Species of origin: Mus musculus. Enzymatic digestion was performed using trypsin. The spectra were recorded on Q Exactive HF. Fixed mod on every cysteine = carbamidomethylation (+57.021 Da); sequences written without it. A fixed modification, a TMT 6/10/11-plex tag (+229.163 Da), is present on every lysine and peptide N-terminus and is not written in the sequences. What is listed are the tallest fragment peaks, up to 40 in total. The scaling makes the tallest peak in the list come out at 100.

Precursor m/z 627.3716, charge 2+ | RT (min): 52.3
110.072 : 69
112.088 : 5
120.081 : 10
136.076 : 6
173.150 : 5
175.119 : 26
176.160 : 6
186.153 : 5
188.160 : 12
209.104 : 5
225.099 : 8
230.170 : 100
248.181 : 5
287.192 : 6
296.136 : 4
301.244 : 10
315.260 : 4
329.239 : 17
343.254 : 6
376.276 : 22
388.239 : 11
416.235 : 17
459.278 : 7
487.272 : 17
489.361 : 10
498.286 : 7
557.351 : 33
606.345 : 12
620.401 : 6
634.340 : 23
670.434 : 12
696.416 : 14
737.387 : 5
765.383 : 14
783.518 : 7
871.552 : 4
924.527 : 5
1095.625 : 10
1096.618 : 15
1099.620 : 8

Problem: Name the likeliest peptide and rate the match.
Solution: GEAFMLK
Confidence: 99%

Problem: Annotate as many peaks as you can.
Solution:
376.276 y1
489.361 y2
620.401 y3
287.192 b1
416.235 b2
487.272 b3
634.340 b4
765.383 b5
388.239 a2
459.278 a3
606.345 a4
737.387 a5
120.081 imm F
230.170 intact tag

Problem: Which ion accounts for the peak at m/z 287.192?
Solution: m/z 287.192 represents b1, namely the first residue (G), charge 1+.

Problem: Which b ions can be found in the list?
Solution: b1, b2, b3, b4 and b5.

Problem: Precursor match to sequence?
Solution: The m/z calculates to 627.3700, so the error is +2.5 ppm.